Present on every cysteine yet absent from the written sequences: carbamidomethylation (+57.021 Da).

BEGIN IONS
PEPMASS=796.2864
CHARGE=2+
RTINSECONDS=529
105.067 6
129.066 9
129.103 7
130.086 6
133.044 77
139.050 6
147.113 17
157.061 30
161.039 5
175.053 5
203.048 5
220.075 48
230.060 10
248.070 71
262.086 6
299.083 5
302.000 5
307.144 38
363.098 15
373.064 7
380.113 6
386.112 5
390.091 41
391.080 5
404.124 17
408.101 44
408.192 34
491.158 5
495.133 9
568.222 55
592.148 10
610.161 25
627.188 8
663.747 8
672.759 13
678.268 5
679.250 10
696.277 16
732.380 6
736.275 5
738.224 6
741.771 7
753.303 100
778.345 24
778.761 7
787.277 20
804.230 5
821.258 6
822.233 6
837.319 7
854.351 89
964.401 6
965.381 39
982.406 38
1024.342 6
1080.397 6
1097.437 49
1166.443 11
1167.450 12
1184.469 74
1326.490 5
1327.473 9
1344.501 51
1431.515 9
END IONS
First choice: CSCSDQTGQCTCK (99%)
PTMs: only the fixed ones | Intensity explained: 85% | Cleavages seen: 11 of 12 | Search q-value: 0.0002 | From protein: Laminin subunit alpha-2 (LAMA2, P24043) | Order not shown by the fragments: C1-S2
Fragment matches:
129.103,y1-H2O
130.086,y1-NH3
133.044,a1
147.113,y1
220.075,a2
230.060,b2-H2O
248.070,b2
262.086,int CT
307.144,y2
363.098,int CSD
390.091,b3-H2O
408.101,b3
408.192,y3
491.158,int CSDQ
495.133,b4
568.222,y4
592.148,b5-H2O
610.161,b5
663.747,y11-H2O^2
672.759,y11^2
678.268,y5-H2O
679.250,y5-NH3
696.277,y5
736.275,y6-NH3
738.224,b6
753.303,y6
787.277,parent-H2O^2
821.258,b7-H2O
822.233,b7-NH3
837.319,y7-NH3
854.351,y7
964.401,y8-H2O
965.381,y8-NH3
982.406,y8
1024.342,b9
1097.437,y9
1167.450,y10-NH3
1184.469,y10
1326.490,y11-H2O
1327.473,y11-NH3
1344.501,y11

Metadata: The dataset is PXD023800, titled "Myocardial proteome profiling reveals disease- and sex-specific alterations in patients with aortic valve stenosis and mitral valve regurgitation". The sample derives from Homo sapiens. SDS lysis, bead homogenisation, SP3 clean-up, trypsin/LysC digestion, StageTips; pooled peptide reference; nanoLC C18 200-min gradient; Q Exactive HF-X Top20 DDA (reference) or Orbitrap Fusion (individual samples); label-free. The digest was prepared with trypsin. Frag. method: HCD.